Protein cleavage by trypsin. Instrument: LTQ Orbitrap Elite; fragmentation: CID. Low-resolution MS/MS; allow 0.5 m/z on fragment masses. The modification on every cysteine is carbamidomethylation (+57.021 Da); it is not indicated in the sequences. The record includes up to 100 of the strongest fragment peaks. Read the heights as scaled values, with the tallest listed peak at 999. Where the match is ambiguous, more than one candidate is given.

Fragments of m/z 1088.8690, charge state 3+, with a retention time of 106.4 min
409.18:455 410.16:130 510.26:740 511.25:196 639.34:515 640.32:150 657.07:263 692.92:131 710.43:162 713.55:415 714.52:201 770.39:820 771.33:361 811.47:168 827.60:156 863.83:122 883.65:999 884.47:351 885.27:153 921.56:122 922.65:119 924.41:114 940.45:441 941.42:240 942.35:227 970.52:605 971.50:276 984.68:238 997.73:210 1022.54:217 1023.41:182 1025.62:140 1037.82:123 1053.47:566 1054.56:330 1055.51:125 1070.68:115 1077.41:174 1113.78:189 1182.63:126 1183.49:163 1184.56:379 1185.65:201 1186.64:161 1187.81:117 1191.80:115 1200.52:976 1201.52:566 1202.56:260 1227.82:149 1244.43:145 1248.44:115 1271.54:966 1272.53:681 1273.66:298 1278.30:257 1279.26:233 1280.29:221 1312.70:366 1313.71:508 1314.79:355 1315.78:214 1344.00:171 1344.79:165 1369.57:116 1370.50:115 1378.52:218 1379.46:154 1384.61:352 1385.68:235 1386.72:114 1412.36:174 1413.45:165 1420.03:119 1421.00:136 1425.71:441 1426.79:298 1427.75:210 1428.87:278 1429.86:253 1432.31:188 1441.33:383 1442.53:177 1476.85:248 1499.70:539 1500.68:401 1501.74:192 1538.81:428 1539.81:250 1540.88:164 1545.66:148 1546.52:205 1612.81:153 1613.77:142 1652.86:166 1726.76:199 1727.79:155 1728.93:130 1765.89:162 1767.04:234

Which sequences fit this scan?
SLIAGHMTEIMQLLNLDLADDSLMETPHR
Posterior probability: 99%
Runners-up: nothing close

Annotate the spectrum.
409.18 → y3
510.26 → y4
639.34 → y5
770.39 → y6
970.52 → y8
1200.52 → y10
1271.54 → y11
1384.61 → y12
692.92 → y12++
1499.70 → y13
1612.81 → y14
1726.76 → y15
863.83 → y15++
1227.82 → y21++
1278.30 → y22++
1412.36 → y24++
710.43 → b7
811.47 → b8
940.45 → b9
1053.47 → b10
1184.56 → b11
1312.70 → b12
657.07 → b12++
1425.71 → b13
713.55 → b13++
1538.81 → b14
1652.86 → b15
1765.89 → b16
883.65 → b16++
997.73 → b18++
1191.80 → b22++
1248.44 → b23++
1313.71 → b24++
1428.87 → b26++
1545.66 → b28++
1183.49 → y10-NH3
410.16 → y3 13C
511.25 → y4 13C
640.32 → y5 13C
771.33 → y6 13C
941.42 → b9 13C
971.50 → y8 13C
1054.56 → b10 13C
1185.65 → b11 13C
1201.52 → y10 13C
1272.53 → y11 13C
1385.68 → y12 13C
1426.79 → b13 13C
1500.68 → y13 13C
1539.81 → b14 13C
1613.77 → y14 13C
1727.79 → y15 13C